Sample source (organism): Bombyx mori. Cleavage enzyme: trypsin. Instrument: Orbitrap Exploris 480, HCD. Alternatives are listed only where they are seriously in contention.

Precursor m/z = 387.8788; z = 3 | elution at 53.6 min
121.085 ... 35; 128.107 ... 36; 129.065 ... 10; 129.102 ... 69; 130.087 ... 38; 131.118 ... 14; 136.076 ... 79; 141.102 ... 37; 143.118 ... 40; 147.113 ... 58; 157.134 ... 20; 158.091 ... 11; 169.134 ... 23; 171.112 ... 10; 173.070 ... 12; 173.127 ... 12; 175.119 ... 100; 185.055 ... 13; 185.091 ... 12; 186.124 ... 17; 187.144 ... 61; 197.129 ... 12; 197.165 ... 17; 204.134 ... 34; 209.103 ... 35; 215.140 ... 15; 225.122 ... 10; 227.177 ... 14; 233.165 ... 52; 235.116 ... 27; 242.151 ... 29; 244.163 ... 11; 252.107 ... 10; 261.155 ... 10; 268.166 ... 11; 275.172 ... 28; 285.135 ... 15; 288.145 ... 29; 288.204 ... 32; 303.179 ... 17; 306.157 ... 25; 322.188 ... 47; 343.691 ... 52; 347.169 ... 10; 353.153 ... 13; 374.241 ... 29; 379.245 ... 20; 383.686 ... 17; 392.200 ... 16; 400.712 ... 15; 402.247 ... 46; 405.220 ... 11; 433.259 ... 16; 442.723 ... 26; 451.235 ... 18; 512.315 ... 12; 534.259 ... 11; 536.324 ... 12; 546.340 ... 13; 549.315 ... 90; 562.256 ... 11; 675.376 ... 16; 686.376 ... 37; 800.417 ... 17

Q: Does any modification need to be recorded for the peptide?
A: No.

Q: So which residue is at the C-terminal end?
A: Residue: arginine (R).

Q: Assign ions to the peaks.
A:
y1-NH3 158.091
y1 175.119
a2 233.165
y2 303.179
y5++ 343.691
y6-NH3++ 392.200
y6++ 400.712
y3 402.247
y7-NH3++ 442.723
y7++ 451.235
y4 549.315
y5 686.376
y6 800.417

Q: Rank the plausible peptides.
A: FLTNHFVQR - 99%

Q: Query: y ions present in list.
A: y1, y2, y3, y4, y5, y6 and y7.

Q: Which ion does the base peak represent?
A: The peak at m/z 175.119 is assigned to y1, which represents the last residue (R), charge 1+.